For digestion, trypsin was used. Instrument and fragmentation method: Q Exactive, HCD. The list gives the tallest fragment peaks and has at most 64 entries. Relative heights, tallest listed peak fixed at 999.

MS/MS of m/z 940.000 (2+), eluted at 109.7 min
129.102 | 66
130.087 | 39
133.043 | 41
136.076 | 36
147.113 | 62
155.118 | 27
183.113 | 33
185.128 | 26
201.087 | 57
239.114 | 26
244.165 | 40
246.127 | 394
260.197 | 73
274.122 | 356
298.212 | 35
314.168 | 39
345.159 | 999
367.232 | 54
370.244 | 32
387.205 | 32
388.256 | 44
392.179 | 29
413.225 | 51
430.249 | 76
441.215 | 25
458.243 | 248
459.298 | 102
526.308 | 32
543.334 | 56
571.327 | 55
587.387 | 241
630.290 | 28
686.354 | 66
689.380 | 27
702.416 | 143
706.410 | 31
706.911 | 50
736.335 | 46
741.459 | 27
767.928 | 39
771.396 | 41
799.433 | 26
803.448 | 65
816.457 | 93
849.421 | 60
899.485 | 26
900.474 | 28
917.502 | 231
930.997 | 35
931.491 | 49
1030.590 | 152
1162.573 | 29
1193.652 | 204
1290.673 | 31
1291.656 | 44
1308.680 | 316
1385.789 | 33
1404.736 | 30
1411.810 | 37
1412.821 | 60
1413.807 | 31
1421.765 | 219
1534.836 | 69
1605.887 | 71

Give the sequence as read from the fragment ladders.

At charge 2+, a precursor m/z of 940.000 gives a neutral mass of 1877.985 Da.

y series read C-terminus first; origin at water plus a proton (19.018):
y1 147.113: +128.095 = K
y2 260.197: +113.084 = L/I
y3 388.256: +128.059 = Q
y4 459.298: +71.042 = A
y5 587.387: +128.089 = K
y6 702.416: +115.029 = perhaps D
y7 816.457: +114.041 = N
y8 917.502: +101.045 = T
y9 1030.590: +113.088 = L/I
y10 1193.652: +163.062 = Y
y11 1308.680: +115.028 = D
y12 1421.765: +113.085 = L/I
y13 1534.836: +113.071 = L/I
y14 1605.887: +71.051 = A
From the last y ion to the intact peptide (MH+): 273.11 = a gap, perhaps C(+57.02) + L/I, or S + W

b series, read from the N-terminus, starting from a proton (1.007):
b2 274.122: +273.115 = a gap, perhaps C(+57.02) + L/I, or S + W
b3 345.159: +71.037 = A
b4 458.243: +113.084 = L/I
b5 571.327: +113.084 = L/I
b6 686.354: +115.027 = D
b7 849.421: +163.067 = Y

Sequence with mass gaps: [273.115 Da]ALLDYLTN[115.029 Da]KAQLK. L is written for L/I.

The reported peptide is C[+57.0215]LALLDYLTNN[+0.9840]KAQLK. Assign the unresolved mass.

273.115 Da is C[+57.0215]L, whose residues add up to 273.115.
115.029 Da is N[+0.9840], whose residues add up to 115.027.
Peptide mass: 1877.992 Da (calculated).

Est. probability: 0.98
Peak annotations: 345.159 (b3), 246.127 (a2), 274.122 (b2), 1308.680 (y11), 458.243 (b4), 587.387 (y5), 917.502 (y8), 1421.765 (y12), 1193.652 (y10), 1030.590 (y9), 702.416 (y6), 459.298 (y4), 816.457 (y7), 430.249 (a4), 260.197 (y2), 1605.887 (y14), 1534.836 (y13), 686.354 (b6), 129.102 (y1-H2O), 803.448 (y14²⁺), 147.113 (y1), 849.421 (b7), 543.334 (a5), 571.327 (b5), 931.491 (precursor-NH3²⁺), 1291.656 (y11-NH3), 388.256 (y3), 133.043 (a1), 767.928 (y13²⁺), 130.087 (y1-NH3), 136.076 (Imm-Y), 930.997 (precursor-H2O²⁺), 298.212 (int LAL), 370.244 (y3-H2O), 1290.673 (y11-H2O), 1404.736 (y12-NH3), 392.179 (int LDY), 900.474 (y8-NH3), 185.128 (int LA), 799.433 (y7-NH3)